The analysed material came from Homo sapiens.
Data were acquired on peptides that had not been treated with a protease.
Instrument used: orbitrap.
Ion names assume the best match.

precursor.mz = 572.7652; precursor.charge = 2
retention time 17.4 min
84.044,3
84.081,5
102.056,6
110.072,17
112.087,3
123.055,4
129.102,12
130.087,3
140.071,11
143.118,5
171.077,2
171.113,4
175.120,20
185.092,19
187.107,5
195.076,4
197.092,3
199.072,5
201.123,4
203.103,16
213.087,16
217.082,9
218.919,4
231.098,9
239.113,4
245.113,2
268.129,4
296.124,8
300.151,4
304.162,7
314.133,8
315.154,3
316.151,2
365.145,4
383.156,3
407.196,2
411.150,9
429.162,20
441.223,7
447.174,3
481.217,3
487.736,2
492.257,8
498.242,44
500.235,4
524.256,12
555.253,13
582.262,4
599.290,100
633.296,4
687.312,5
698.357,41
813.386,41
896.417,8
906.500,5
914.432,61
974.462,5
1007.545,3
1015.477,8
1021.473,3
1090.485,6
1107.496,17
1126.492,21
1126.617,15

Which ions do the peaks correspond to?
84.044 Imm-E-H2O, 102.056 a1, 110.072 Imm-H, 112.087 Imm-R-NH3, 175.120 y1, 199.072 internal-TD-H2O, 201.123 internal-VT, 203.103 a2, 213.087 b2-H2O, 217.082 internal-TD, 231.098 b2, 300.151 y5²⁺, 304.162 y2, 314.133 b3-H2O, 316.151 internal-TDV, 407.196 y7²⁺, 429.162 b4-H2O, 441.223 y3, 447.174 b4, 481.217 y4-NH3, 498.242 y4, 582.262 y5-NH3, 599.290 y5, 698.357 y6, 813.386 y7, 896.417 y8-H2O, 914.432 y8, 1015.477 y9

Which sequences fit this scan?
ETTDVTGHER - 99%

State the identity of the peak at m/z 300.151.
The signal at m/z 300.151 corresponds to y5²⁺, namely the last 5 residues (TGHER), charge 2+.

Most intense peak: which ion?
m/z 599.290 = y5; the last 5 residues (TGHER), charge 1+.